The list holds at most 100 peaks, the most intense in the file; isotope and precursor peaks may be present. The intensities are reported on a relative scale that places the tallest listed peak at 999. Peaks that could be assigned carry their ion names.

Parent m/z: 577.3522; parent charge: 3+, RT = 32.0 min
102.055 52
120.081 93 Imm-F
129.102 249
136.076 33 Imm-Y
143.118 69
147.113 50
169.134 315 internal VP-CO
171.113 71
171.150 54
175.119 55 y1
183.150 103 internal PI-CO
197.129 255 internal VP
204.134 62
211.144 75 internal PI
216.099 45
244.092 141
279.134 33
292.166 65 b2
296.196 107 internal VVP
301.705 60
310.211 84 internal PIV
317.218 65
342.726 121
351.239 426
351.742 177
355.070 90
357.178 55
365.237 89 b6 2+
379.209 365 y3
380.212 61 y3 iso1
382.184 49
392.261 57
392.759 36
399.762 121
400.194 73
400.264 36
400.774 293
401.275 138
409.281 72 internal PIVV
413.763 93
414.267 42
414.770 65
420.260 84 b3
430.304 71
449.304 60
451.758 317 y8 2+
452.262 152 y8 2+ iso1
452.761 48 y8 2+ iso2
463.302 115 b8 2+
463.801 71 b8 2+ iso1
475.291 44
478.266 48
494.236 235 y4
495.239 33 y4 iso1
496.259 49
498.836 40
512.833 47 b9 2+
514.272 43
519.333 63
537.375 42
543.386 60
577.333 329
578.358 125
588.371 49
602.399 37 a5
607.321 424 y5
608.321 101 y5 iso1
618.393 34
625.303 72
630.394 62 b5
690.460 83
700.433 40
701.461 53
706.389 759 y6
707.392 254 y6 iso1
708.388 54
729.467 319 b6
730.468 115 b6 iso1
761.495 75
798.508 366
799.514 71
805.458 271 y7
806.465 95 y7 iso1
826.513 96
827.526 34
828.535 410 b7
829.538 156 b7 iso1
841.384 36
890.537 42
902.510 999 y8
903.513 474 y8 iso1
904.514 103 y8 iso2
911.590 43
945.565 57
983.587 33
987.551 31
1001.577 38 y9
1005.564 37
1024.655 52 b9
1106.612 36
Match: KYKPIVVPVVIDGFR
Probability correct: 99%
Modifications: none
Theoretical neutral mass: 1729.0291 Da
Explained intensity: 59%
Backbone bonds with an ion: 11 of 14
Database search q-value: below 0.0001
Precursor neutral mass: 1729.035 Da
Residues whose order the peaks leave open: K1-Y2, P4-I5, G13-F14
Likely also present: ERNPQTDEAFLLLGK, 3+, precursor 577.64. Ions: 147.113 -> y1 | 204.134 -> y2 | 317.218 -> y3 | 400.194 -> b3 | 430.304 -> y4 | 543.386 -> y5 | 625.303 -> b5 | 690.460 -> y6 | 761.495 -> y7 | 841.384 -> b7 | 890.537 -> y8 | 1005.564 -> y9 | 1106.612 -> y10

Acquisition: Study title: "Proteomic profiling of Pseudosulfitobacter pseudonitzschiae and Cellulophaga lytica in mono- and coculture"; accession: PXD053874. The study covers Cellulophaga lytica and Pseudosulfitobacter pseudonitzschiae. Sample conditions: material: cells from agar colonies; medium: RMAR agar (1.2% agar). The proteins underwent trypsin digestion. The instrument in this experiment was Orbitrap Exploris 480; ions were fragmented by HCD.